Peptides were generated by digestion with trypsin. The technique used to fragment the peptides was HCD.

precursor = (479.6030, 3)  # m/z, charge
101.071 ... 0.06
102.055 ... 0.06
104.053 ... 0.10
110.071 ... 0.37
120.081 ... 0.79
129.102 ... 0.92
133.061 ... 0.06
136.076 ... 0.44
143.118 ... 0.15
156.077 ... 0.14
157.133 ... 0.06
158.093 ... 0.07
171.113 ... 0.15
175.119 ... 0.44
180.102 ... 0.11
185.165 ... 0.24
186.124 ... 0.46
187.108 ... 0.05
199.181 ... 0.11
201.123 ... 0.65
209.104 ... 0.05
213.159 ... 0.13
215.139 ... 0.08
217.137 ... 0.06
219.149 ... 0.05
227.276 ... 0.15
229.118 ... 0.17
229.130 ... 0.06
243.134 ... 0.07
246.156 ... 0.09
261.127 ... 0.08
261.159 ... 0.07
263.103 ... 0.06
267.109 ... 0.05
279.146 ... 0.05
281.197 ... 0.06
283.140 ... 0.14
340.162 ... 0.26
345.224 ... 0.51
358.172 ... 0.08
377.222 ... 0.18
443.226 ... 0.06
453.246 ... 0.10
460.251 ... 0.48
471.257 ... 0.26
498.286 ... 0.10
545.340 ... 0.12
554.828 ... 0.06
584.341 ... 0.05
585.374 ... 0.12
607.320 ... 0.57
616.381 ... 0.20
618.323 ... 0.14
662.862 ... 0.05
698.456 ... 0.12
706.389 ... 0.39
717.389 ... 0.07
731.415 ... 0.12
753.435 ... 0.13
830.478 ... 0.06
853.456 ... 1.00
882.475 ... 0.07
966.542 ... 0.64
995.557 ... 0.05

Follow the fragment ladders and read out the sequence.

Precursor m/z 479.6030, charge 3+, neutral mass 1435.787 Da.

Stepping through the y ions from the C-terminus, beginning from water plus a proton (19.018):
y1 175.119: +156.101 = R
y2 246.156: +71.037 = A
y3 345.224: +99.068 = V
y4 460.251: +115.027 = D
y5 607.320: +147.069 = F
y6 706.389: +99.069 = V
y7 853.456: +147.067 = F
y8 966.542: +113.086 = L/I
Step from the last y ion to MH+: 470.25 = a gap of unknown composition

b series, read from the N-terminus, beginning at a proton (1.007):
b2 171.113: +170.106 = a gap that could be A + V, or G + L/I
b? 471.257: +300.144 = a gap of unknown composition
b? 584.341: +113.084 = L/I
b? 731.415: +147.074 = F
b? 830.478: +99.063 = V

Putting the steps together: [170.106][300.144]LFVFDVAR. This is not a full sequence. Each L may be isoleucine.

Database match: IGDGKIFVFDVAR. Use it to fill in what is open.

IG weighs 170.106, for the gap of 170.106.
DGK weighs 300.143, for the gap of 300.144.
Whole peptide: calculated 1435.782 Da, measured 1435.787.

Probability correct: 0.99
Fragment matches:
175.119  y1
246.156  y2
345.224  y3
460.251  y4
607.320  y5
706.389  y6
853.456  y7
966.542  y8
171.113  b2
471.257  b5
584.341  b6
731.415  b7
830.478  b8
158.093  y1-NH3
229.130  y2-NH3
443.226  y4-NH3
453.246  b5-H2O
143.118  a2
186.124  internal GK
261.159  internal IF
263.103  internal FD
358.172  internal GDGK
120.081  F immonium